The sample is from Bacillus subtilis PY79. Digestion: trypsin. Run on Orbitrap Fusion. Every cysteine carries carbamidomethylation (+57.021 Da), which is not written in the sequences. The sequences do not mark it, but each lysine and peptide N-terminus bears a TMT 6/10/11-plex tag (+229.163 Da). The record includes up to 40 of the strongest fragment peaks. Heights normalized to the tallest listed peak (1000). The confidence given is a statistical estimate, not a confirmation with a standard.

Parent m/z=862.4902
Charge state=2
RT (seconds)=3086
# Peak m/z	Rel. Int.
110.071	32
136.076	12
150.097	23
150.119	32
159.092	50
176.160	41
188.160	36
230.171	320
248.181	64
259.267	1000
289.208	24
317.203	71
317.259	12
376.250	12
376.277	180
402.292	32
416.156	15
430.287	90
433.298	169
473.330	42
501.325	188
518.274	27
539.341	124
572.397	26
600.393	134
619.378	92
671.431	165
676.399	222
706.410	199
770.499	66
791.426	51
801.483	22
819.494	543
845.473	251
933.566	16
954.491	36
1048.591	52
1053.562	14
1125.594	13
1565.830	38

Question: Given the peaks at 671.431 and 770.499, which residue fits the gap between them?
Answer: gap=99.068; residue=valine (V); residue mass=99.068

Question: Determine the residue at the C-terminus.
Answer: K, that is, lysine.

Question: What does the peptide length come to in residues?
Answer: 11 residues in total.

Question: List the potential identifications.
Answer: SLAVAVYN[Deamidated]HYK
ID confidence: 0.99
Lower-ranked matches: none in contention

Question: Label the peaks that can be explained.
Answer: imm H at 110.071 | imm Y at 136.076 | cleaved tag at 230.171 | a1 at 289.208 | b1 at 317.203 | y1 at 376.277 | a2 at 402.292 | internal-YN[Deamidated]H at 416.156 | b2 at 430.287 | a3 at 473.330 | b3 at 501.325 | y2 at 539.341 | a4 at 572.397 | b4 at 600.393 | b5 at 671.431 | y3 at 676.399 | b6 at 770.499 | y4 at 791.426 | b7 at 933.566 | y5 at 954.491 | b8 at 1048.591 | y6 at 1053.562

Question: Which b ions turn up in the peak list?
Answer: b1, b2, b3, b4, b5, b6, b7 and b8.

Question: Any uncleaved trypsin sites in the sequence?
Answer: No missed cleavages.

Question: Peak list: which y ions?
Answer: y1, y2, y3, y4, y5 and y6.

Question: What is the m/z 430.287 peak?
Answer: m/z 430.287 corresponds to b2, i.e. the first 2 residues (SL), charge 1+.